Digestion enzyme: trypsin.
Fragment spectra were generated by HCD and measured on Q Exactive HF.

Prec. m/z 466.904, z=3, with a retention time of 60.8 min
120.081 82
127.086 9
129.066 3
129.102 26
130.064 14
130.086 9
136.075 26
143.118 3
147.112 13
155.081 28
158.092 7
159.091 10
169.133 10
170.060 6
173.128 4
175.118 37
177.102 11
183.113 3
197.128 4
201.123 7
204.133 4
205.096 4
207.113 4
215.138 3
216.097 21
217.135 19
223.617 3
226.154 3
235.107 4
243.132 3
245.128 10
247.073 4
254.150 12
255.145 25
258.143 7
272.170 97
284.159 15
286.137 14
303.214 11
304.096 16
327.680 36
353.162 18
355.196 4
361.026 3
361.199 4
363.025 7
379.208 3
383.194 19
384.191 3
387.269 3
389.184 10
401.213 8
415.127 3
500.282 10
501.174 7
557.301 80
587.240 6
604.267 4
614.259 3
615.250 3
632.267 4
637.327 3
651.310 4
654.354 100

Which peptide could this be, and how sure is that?
1) SQMDGLIPGVEPR | confident, 99%

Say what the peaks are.
y1: 175.118
y2: 272.170
y3: 401.213
y4: 500.282
y5: 557.301
y6: 654.354
y6++: 327.680
b2: 216.097
b6: 632.267
y1-NH3: 158.092
y2-NH3: 255.145
y6-NH3: 637.327
b5-H2O: 501.174
b6-H2O: 614.259
internal PG-CO: 127.086
internal PG: 155.081
internal MD: 247.073
internal PGV: 254.150
internal DGL: 286.137
internal MDG: 304.096

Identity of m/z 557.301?
Identity of m/z 557.301: y5 - the last 5 residues (GVEPR), charge 1+.